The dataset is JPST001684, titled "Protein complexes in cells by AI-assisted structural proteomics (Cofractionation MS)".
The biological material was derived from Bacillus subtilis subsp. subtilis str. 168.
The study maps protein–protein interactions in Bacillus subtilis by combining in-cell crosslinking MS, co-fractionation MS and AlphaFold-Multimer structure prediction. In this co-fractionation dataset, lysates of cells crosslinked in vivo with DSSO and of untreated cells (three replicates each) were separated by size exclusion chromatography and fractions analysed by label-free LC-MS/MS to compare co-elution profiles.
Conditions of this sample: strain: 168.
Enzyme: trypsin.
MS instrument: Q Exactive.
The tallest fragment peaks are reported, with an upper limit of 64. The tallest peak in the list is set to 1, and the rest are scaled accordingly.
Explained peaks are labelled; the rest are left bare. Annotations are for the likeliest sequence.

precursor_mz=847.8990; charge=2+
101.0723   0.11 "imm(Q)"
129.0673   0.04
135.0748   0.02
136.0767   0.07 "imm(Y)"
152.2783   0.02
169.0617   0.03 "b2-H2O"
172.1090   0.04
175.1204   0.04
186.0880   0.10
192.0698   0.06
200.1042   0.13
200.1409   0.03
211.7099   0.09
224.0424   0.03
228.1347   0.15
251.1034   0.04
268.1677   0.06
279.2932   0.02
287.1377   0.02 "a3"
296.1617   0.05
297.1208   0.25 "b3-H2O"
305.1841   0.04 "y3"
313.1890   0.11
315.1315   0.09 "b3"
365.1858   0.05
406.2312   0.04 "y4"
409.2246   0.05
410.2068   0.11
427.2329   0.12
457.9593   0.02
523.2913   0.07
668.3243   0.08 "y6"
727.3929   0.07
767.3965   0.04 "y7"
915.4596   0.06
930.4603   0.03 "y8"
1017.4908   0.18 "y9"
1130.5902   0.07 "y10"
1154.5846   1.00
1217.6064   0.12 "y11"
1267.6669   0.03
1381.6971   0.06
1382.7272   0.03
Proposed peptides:
1) EGQYSLSYVDFTTGK | very high
Precursor mass error: -0.0 ppm; Cleavages seen: 9 of 14; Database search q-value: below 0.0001; Protein match: Probable cell wall elongation regulator TseB (tseB, P54396); Protein positions: 140-154; Species: Bacillus subtilis